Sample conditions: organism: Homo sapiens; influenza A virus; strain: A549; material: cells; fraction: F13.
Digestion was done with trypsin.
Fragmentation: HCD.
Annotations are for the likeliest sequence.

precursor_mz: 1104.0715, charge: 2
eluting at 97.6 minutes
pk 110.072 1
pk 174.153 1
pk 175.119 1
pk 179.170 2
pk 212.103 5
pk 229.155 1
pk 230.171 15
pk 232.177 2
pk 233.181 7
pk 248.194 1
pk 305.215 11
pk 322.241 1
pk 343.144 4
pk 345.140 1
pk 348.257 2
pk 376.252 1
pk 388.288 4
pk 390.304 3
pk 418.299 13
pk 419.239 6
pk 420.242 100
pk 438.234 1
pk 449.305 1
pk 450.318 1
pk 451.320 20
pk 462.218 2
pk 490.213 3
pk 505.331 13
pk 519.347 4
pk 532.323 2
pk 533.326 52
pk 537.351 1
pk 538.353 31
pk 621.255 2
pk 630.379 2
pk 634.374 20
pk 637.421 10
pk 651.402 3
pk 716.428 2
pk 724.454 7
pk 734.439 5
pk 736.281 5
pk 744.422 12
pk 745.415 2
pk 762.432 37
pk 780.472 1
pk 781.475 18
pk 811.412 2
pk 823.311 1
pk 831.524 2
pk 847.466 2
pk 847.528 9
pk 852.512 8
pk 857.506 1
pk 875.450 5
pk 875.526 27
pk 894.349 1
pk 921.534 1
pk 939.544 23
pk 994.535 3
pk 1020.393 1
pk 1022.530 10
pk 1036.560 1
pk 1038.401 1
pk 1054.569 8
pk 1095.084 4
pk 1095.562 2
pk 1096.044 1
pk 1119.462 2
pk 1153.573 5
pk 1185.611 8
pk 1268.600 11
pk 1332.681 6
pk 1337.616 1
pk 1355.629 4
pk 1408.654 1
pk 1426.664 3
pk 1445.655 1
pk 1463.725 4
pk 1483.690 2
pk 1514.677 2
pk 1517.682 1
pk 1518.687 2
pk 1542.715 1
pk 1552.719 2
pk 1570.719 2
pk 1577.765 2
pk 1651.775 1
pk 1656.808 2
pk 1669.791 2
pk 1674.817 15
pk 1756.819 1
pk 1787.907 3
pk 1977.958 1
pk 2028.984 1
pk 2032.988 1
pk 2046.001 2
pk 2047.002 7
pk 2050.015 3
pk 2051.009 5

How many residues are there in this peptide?
15 residues in total.

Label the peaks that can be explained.
451.32 y1 | 538.35 y2 | 637.42 y3 | 724.45 y4 | 781.48 y5 | 852.51 y6 | 939.54 y7 | 1054.57 y8 | 1185.61 y9 | 1332.68 y10 | 1463.73 y11 | 1577.77 y12 | 1674.82 y13 | 1787.91 y14 | 420.24 b1 | 533.33 b2 | 630.38 b3 | 744.42 b4 | 1022.53 b6 | 1153.57 b7 | 1268.60 b8 | 1355.63 b9 | 1426.66 b10 | 1483.69 b11 | 1570.72 b12 | 1669.79 b13 | 1756.82 b14 | 921.53 y7-H2O | 1036.56 y8-H2O | 1656.81 y13-H2O | 1337.62 b9-H2O | 1408.65 b10-H2O | 1552.72 b12-H2O | 1651.78 b13-H2O | 505.33 a2 | 716.43 a4 | 994.54 a6 | 1095.56 precursor-NH3++ | 212.10 internal-PN | 343.14 internal-PNM | 490.21 internal-PNMF | 621.26 internal-PNMFM | 736.28 internal-PNMFMD | 305.22 intact tag

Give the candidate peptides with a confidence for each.
(+304.21)-DIPNMFMDSAGSVSK(+304.21) (confidence 99%)